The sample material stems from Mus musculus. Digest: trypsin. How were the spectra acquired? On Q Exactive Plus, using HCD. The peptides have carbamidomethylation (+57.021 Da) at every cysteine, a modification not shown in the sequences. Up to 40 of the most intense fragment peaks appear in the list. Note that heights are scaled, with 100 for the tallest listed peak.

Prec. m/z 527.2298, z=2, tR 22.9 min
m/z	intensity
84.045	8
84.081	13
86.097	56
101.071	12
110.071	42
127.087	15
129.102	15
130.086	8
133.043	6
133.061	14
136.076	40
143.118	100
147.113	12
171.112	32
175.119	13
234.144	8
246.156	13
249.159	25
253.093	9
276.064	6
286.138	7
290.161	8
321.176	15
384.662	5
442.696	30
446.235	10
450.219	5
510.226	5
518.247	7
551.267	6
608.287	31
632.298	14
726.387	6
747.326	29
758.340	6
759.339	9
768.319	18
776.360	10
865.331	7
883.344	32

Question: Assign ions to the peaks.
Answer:
m/z 147.113: y1 +K
m/z 234.144: y2 +S
m/z 321.176: y3 +S
m/z 450.219: y4 +E
m/z 551.267: y5 +T
m/z 608.287: y6 +G
m/z 768.319: y7 +C
m/z 384.662: y7++
m/z 883.344: y8 +D
m/z 171.112: b2 +GL
m/z 286.138: b3 +D
m/z 129.102: y1-H2O
m/z 130.086: y1-NH3
m/z 865.331: y8-H2O
m/z 143.118: a2
m/z 276.064: int. DC
m/z 84.045: immonium E-H2O
m/z 84.081: immonium K-NH3
m/z 86.097: immonium L/I
m/z 133.043: immonium C(cam)

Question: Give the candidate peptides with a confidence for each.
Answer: GLDCGTESSK
Confidence: confident, 99%

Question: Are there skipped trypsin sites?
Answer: Missed cleavages: none.

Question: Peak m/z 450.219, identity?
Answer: The peak at m/z 450.219 is the ion y4, which here means the last 4 residues (ESSK), charge 1+.